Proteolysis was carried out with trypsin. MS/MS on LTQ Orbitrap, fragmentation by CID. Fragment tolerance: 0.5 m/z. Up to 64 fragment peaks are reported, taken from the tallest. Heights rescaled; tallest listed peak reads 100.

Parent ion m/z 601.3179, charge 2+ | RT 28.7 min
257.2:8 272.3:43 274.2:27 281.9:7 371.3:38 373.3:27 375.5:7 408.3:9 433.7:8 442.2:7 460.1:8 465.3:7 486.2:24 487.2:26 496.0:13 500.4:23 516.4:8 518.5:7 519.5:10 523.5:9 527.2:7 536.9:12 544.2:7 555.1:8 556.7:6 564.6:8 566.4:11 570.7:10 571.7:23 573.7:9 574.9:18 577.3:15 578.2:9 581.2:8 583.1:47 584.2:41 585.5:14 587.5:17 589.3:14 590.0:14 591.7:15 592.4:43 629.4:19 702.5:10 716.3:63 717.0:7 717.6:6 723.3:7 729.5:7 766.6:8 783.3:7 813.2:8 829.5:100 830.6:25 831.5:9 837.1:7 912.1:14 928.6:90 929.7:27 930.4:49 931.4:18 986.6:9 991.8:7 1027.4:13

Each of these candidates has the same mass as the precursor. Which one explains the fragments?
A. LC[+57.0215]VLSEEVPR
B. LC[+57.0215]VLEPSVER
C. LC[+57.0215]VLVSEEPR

A: LC[+57.0215]VLSEEVPR. Match counts for b and y ions: 15 for A, 8 for B and 10 for C.

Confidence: very strong
Peak labels: y2 (272.3), b2 (274.2), y3 (371.3), b3 (373.3), b4 (486.2), y4 (500.4), precursor-H2O²⁺ (592.4), y5 (629.4), b6 (702.5), y6 (716.3), y7 (829.5), y7 isotope (830.6), y8 (928.6), y8 isotope (929.7)